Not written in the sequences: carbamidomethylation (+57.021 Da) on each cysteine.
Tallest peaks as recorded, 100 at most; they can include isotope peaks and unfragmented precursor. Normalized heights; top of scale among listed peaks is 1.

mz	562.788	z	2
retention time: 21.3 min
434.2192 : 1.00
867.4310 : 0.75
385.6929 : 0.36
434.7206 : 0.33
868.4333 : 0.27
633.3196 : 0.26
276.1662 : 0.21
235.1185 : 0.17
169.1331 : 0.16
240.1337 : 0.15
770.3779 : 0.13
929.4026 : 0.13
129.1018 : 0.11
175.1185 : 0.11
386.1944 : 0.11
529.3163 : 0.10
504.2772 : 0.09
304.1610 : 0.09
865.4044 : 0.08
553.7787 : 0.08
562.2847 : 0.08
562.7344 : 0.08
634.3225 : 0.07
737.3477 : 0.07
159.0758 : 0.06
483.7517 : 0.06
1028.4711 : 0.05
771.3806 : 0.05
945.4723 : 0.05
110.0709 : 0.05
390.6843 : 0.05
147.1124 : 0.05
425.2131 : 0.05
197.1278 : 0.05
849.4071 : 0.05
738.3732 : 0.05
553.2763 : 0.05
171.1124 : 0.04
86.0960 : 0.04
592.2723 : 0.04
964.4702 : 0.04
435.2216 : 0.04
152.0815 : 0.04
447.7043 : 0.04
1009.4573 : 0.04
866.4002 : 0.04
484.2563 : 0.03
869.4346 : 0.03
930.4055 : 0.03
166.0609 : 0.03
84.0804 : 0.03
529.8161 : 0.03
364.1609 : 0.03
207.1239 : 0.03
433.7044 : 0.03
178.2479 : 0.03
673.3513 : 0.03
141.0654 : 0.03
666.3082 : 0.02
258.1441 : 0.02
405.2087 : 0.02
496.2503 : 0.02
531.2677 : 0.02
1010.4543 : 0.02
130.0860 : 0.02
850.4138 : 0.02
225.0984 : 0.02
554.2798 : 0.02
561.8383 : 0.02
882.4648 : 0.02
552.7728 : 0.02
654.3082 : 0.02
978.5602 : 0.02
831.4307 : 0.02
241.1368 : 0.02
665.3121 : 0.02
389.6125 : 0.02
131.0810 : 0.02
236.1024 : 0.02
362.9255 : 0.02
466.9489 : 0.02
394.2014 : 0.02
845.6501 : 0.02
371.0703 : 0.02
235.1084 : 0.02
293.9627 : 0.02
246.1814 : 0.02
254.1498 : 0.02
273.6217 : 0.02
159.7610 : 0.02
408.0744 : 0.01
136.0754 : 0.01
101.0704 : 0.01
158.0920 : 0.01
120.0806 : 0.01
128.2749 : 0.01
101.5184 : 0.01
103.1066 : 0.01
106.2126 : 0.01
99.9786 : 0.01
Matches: {"GTVPHEVETR": "99%"}
Modified residues: none | Theoretical neutral mass: 1123.5622 Da | Intensity explained: 69% | Bonds covered: 8 of 9 | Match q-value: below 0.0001 | Species: Prevotella intermedia | Precursor neutral mass: 1123.561 Da | Order not fixed by the main ion series: G1-T2
Fragment ions: 175.1185 [y1]; 276.1662 [y2]; 405.2087 [y3]; 504.2772 [y4]; 633.3196 [y5]; 770.3779 [y6]; 385.6929 [y6++]; 867.4310 [y7]; 434.2192 [y7++]; 483.7517 [y8++]; 159.0758 [b2]; 258.1441 [b3]; 849.4071 [b8]; 158.0920 [y1-NH3]; 141.0654 [b2-H2O]; 240.1337 [b3-H2O]; 131.0810 [a2]; 553.7787 [parent-H2O++]; 169.1331 [internal VP-CO]; 197.1278 [internal VP]; 207.1239 [internal PH-CO]; 235.1185 [internal PH]; 364.1609 [internal PHE]; 592.2723 [internal PHEVE]; 110.0709 [imm(H)]; 241.1368 [b3-H2O isotope]; 386.1944 [y6++ isotope]; 434.7206 [y7++ isotope]; 435.2216 [y7++ 2nd isotope]; 484.2563 [y8++ isotope]; 554.2798 [parent-H2O++ isotope]; 634.3225 [y5 isotope]; 771.3806 [y6 isotope]; 850.4138 [b8 isotope]; 868.4333 [y7 isotope]; 869.4346 [y7 2nd isotope]

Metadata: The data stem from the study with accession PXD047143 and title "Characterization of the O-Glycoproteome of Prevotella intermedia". The specimen is from Prevotella intermedia ATCC 25611 = DSM 20706. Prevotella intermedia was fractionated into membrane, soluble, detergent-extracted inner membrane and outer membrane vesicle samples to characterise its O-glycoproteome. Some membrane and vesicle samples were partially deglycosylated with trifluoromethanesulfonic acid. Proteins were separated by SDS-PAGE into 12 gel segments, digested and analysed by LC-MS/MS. Conditions of this sample: strain: ATCC 25611. Proteins were proteolysed with trypsin. The data come from Orbitrap Fusion Lumos.